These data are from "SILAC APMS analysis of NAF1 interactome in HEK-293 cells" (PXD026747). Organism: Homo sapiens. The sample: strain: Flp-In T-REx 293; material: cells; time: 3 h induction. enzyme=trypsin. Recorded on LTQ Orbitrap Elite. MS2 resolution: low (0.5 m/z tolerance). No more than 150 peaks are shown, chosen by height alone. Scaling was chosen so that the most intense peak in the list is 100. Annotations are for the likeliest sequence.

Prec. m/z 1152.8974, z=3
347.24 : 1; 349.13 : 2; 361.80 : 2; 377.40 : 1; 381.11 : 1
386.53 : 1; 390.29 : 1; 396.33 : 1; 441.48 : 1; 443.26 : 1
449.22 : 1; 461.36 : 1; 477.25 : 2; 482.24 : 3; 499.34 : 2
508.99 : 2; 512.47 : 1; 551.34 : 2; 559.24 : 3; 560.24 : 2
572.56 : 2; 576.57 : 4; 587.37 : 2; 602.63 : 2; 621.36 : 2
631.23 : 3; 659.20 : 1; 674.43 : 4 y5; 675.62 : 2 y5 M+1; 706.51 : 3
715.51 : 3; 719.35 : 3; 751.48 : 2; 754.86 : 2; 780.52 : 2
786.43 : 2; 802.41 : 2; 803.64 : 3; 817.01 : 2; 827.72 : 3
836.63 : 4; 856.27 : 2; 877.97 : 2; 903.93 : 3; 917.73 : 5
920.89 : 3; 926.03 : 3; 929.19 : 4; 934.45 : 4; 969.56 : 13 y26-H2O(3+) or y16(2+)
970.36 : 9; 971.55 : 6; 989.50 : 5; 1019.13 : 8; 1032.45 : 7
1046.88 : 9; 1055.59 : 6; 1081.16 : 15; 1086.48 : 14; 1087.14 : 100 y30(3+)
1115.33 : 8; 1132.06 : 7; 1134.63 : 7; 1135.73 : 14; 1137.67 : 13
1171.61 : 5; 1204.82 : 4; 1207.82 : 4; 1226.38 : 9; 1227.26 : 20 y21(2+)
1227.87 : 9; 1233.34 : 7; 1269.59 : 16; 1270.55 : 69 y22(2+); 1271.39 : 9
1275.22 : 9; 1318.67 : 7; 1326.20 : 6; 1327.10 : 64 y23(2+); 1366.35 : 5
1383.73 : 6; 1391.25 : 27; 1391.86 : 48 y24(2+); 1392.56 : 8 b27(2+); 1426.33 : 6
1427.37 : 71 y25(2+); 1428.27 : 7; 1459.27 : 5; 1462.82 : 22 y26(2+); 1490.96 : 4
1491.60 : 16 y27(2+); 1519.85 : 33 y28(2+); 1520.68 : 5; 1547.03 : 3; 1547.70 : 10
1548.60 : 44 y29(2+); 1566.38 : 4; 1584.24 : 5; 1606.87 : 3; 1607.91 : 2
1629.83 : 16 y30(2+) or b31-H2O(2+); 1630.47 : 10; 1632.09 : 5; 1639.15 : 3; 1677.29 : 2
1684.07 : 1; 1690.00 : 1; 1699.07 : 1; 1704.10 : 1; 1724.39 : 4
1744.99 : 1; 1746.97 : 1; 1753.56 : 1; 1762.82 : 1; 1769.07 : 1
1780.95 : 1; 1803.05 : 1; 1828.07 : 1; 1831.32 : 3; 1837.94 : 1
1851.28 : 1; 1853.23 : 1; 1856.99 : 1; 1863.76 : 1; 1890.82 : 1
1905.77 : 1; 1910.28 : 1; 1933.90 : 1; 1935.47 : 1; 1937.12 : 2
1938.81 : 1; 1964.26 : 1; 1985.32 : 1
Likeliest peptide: VVYGGGAAEISC[Carbamidomethyl]ALAVSQEADK[Label:13C(6)]C[Carbamidomethyl]PTLEQYAMR[Label:13C(6)] - confident, 99%
PTMs: carbamidomethylation on C12, a heavy SILAC label on K22, carbamidomethylation on C23 and a heavy SILAC label on R32
Molecular formula: C134[13C]12H234N40O50S3
Monoisotopic mass: 3455.6562 Da
Precursor error: +4.1 ppm
Share of listed intensity explained: 54%
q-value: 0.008
Protein match: T-complex protein 1 subunit epsilon (CCT5, P48643)
Location: 418-449